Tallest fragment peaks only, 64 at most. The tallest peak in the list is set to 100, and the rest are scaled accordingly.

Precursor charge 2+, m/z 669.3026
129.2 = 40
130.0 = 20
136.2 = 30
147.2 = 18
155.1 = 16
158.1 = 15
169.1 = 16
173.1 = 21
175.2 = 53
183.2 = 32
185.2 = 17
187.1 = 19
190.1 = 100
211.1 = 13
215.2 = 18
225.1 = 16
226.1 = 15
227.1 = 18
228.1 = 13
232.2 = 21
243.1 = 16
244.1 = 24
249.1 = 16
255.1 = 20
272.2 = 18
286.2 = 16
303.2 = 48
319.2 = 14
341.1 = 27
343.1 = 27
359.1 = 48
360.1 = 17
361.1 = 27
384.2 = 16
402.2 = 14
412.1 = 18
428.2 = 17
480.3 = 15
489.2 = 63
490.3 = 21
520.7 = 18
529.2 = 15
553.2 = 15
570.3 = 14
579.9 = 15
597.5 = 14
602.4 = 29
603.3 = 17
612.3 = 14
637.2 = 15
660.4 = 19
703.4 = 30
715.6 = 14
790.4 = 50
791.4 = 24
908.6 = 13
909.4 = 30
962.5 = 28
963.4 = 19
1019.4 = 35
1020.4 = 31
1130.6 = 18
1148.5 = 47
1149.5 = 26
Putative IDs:
- (+42.01)-M(+15.99)EGGDSTISVAGR [99%]
PTMs: acetylation on the N-terminus and oxidation on M1; Monoisotopic mass: 1336.5929 Da; Error: -1.7 ppm; Intensity explained: 44%; Cleavages seen: 11 of 12; Species: Mus musculus; Residues whose order the peaks leave open: G4-D5
Annotation:
  158.1 y1-NH3
  175.2 y1
  190.1 b1
  232.2 y2
  303.2 y3
  319.2 b2
  384.2 y4-H2O
  402.2 y4
  489.2 y5
  490.3 y5 iso1
  602.4 y6
  660.4 p-H2O++
  703.4 y7
  790.4 y8
  791.4 y8 iso1
  962.5 y10
  963.4 y10 iso1
  1019.4 y11
  1148.5 y12
  1149.5 y12 iso1

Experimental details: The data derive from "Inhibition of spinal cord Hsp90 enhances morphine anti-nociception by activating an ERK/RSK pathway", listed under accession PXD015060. The sample was obtained from Mus musculus. The sample: material: spinal cord lysate; extract: SDS-PAGE gel slice, in-gel trypsin digest. Note that the instrument was Orbitrap Fusion Lumos. Expect fragment mass errors of up to 0.5 m/z.